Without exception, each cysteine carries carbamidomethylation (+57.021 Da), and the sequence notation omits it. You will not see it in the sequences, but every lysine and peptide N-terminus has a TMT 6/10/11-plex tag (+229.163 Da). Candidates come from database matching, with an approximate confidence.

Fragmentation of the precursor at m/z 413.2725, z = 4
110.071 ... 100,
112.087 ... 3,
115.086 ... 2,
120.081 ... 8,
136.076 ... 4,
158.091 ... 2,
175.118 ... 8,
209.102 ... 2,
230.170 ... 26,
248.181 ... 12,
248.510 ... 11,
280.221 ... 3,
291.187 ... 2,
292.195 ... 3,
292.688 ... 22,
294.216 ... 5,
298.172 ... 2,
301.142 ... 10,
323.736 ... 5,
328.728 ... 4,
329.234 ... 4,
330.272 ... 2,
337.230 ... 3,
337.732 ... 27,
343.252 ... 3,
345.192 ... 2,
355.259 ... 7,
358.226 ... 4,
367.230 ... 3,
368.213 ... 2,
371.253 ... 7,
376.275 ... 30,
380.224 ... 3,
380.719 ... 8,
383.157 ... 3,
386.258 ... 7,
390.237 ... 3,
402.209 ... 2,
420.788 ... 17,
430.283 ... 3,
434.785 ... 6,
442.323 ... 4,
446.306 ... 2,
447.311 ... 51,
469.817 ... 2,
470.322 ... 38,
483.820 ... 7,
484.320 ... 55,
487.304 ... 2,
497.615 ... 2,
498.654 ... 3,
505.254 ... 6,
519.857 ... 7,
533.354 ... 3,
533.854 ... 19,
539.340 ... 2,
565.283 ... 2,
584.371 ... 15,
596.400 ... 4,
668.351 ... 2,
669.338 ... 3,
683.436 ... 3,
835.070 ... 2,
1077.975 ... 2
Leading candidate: KSPPVVHAK
Estimated probability: 99%
Mods: only the fixed ones | Calculated monoisotopic mass: 1649.0597 Da | Precursor error: +0.7 ppm | Share of listed intensity explained: 61% | Backbone bonds with an ion: 8 of 8 | Source protein: Ovocalyxin-32 (RARRES1, D3KYT5) | Protein positions: 114-122 | Taxon: Gallus gallus | Precursor neutral mass: 1649.061 Da | Order not shown by the fragments: none
Peak labels: immonium H at 110.071, b5^2 at 484.320, y2 at 447.311, y1 at 376.275, b2^2 at 337.732, intact tag at 230.170, y3^2 at 292.688, b6^2 at 533.854, y3 at 584.371, b3^2 at 386.258, b4^2 at 434.785, b1^2 at 294.216, b2-18^2 at 328.728, y4 at 683.436, y2-17 at 430.283, int. HA at 209.102

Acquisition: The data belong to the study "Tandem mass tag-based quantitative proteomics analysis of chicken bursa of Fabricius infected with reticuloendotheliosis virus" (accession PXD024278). The sample derives from Gallus gallus. Proteolytic enzyme: trypsin. Instrument = Q Exactive Plus; fragmentation = HCD.